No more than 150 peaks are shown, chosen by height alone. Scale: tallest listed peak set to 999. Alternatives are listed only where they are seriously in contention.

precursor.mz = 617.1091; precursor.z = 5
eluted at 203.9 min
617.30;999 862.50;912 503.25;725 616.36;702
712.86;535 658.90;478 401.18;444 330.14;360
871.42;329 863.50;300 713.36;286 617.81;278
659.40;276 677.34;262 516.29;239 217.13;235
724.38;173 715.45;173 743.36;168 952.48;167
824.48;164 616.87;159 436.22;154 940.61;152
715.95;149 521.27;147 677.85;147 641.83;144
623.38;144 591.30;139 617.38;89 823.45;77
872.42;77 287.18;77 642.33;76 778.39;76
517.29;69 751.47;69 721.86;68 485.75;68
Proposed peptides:
- QRVETEQVAAAVNQM[Oxidation]AATSQEVANHVQR (confidence 0.90)
Molecular formula: C125H209N43O46S
Intensity explained: 15%
Source protein: Methyl-accepting chemotaxis protein (E6B08_08910, A0A4D6XAT2)
Protein positions: 274-301
Taxon: Pseudomonas putida
Fragment annotation:
| m/z | ion |
|---|---|
| 436.22 | b7++ |
| 485.75 | b8++ |
| 521.27 | b9++ |
| 641.83 | b12++ |
| 642.33 | b12++ iso1 |
| 724.38 | y6 |
| 743.36 | b6 |
| 823.45 | y7 |
| 871.42 | b7 |
| 872.42 | b7 iso1 |
| 952.48 | y8 |

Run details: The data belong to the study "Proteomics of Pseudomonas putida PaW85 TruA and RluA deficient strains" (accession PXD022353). Taxon: Pseudomonas putida KT2440. Conditions of this sample: strain: PaW85 (KT2440 isogenic); material: whole cells; genotype: truA deletion; medium: M9 glucose + casamino acids; time: mid-log phase. Protease for the digest: trypsin. Measured on LTQ Orbitrap XL.